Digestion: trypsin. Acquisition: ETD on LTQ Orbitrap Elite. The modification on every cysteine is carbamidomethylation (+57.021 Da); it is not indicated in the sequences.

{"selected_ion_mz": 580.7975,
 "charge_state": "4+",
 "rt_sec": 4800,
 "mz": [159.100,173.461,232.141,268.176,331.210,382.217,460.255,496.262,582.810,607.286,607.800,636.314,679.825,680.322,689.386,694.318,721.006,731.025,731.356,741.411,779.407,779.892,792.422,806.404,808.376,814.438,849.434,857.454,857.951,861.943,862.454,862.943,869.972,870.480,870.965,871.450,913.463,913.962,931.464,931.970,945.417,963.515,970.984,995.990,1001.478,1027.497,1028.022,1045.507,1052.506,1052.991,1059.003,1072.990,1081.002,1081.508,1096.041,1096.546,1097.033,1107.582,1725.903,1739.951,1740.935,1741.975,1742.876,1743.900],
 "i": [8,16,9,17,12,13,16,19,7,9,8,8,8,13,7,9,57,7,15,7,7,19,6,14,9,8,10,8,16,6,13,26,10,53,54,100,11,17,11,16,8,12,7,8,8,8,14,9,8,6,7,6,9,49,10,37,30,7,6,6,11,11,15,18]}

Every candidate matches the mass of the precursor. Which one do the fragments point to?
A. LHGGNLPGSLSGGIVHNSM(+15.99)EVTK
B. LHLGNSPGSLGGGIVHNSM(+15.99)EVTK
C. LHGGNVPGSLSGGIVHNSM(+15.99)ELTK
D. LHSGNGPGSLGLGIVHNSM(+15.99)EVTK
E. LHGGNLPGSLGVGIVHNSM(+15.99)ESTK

A = LHGGNLPGSLSGGIVHNSM(+15.99)EVTK. The matched c and z ions number 25 for A, 21 for B, 9 for C, 19 for D and 11 for E.

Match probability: 99%
Labelled peaks: 232.141 = z2 +TK | 331.210 = z3 +V | 460.255 = z4 +E | 607.286 = z5 +M(+15.99) | 694.318 = z6 +S | 808.376 = z7 +N | 945.417 = z8 +H | 607.800 = z11²⁺ +GIV | 636.314 = z12²⁺ +G | 679.825 = z13²⁺ +S | 779.892 = z15²⁺ +SL | 913.463 = z18²⁺ +LPG | 1027.497 = z21²⁺ +GGN | 268.176 = c2 +LH | 382.217 = c4 +GG | 496.262 = c5 +N | 1107.582 = c12 | 582.810 = c13²⁺ +G | 814.438 = c17²⁺ | 857.951 = c18²⁺ +S | 931.464 = c19²⁺ +M(+15.99) | 995.990 = c20²⁺ +E | 1045.507 = c21²⁺ +V | 1096.041 = c22²⁺ +T | 731.025 = c22³⁺ | 680.322 = z13²⁺ iso1 | 731.356 = c22³⁺ iso1 | 913.962 = z18²⁺ iso1 | 931.970 = c19²⁺ iso1